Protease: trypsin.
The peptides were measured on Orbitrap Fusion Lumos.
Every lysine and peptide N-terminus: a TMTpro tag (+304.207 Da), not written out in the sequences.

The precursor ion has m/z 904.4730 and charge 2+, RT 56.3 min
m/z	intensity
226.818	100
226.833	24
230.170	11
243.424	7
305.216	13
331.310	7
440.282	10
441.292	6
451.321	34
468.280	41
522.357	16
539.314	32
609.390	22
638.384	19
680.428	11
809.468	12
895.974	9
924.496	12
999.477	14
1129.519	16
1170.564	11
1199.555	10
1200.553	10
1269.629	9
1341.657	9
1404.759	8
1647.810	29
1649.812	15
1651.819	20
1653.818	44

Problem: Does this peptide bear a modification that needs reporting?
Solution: No, none to report.

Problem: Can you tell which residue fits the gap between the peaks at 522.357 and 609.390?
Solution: With a residue mass of 87.032, serine (S) matches the gap of 87.033.

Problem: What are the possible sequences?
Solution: YAVMDDEASAK
Assignment confidence: 99%

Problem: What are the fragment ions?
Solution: 305.216 [tag ion] | 440.282 [a1] | 451.321 [y1] | 468.280 [b1] | 522.357 [y2] | 539.314 [b2] | 609.390 [y3] | 638.384 [b3] | 680.428 [y4] | 809.468 [y5] | 924.496 [y6] | 999.477 [b6] | 1170.564 [y8] | 1199.555 [b8] | 1200.553 [b8 isotope] | 1269.629 [y9]

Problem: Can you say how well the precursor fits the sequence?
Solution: By calculation the m/z is 904.4732, which means an error of -0.2 ppm.